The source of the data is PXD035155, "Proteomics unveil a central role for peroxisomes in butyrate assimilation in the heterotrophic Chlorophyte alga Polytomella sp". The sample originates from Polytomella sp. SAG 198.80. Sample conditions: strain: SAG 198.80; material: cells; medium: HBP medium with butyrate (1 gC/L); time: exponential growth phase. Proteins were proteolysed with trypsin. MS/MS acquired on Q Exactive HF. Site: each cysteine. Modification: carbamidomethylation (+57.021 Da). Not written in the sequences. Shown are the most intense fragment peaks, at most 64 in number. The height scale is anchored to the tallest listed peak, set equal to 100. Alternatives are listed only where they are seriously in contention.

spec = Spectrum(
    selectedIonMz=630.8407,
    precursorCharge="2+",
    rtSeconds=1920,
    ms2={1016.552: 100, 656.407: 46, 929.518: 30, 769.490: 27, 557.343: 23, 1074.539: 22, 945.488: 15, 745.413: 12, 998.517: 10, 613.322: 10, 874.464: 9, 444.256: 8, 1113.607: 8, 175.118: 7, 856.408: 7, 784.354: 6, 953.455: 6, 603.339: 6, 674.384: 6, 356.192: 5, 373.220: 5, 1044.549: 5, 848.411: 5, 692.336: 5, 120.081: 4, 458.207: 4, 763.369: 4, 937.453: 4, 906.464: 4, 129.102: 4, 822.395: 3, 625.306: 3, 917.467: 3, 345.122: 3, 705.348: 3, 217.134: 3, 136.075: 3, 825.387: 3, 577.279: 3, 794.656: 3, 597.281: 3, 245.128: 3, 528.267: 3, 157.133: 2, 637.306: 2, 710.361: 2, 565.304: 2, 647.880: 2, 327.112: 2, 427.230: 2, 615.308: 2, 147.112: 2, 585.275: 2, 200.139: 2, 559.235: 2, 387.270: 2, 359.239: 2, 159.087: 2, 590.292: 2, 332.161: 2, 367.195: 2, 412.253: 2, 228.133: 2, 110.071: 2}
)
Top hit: FPSCIVLAPTR
Certainty: 0.99
Molecular formula: C57H93N15O15S | Theoretical neutral mass: 1259.6696 Da | Precursor mass error: -2.2 ppm | Bonds covered: 9 of 10 | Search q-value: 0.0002 | Protein: RNA helicase (PPAR00522_LOCUS5932, A0A7S0UVH6) | Precursor neutral mass: 1259.667 Da | Order taken from the database: P9-T10
Labelled peaks:
| m/z | ion |
|---|---|
| 175.118 | y1 |
| 373.220 | y3 |
| 444.256 | y4 |
| 557.343 | y5 |
| 656.407 | y6 |
| 769.490 | y7 |
| 929.518 | y8 |
| 1016.552 | y9 |
| 1113.607 | y10 |
| 245.128 | b2 |
| 332.161 | b3 |
| 356.192 | y3-NH3 |
| 427.230 | y4-NH3 |
| 217.134 | a2 |
| 327.112 | int(PSC-H2O) |
| 345.122 | int(PSC) |
| 458.207 | int(PSCI) |
| 120.081 | immonium F |